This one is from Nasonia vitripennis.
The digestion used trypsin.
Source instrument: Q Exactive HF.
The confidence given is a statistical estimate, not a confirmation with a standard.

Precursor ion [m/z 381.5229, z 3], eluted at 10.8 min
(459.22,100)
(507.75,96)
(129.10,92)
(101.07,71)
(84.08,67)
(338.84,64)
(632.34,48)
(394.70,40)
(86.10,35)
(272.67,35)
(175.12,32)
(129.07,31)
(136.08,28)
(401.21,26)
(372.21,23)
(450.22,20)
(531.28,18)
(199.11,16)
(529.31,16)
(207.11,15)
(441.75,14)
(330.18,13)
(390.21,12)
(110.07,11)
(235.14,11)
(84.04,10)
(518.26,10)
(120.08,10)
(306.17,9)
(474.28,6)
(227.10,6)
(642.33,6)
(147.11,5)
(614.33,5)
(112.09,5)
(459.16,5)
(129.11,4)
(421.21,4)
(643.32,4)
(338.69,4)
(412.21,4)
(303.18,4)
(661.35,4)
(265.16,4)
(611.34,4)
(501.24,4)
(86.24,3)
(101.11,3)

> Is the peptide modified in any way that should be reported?
No reportable modification.

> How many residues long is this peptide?
It contains 10 residues.

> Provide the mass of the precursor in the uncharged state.
Neutral mass = 3 × (m/z − 1.00728) = 1141.547 Da.

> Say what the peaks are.
459.22 y7++; 507.75 y8++; 101.07 a2; 338.84 y8+++; 394.70 y6++; 272.67 y4++; 175.12 y1; 129.07 b2; 450.22 y7-H2O++; 199.11 PE-CO internal; 330.18 y5++; 84.04 imm. E-H2O; 227.10 PE internal; 642.33 y5-NH3; 112.09 imm. R-NH3; 129.11 imm. R

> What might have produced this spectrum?
GAPEEDNVRR
Chance of being right: 99%
Not ruled out: none found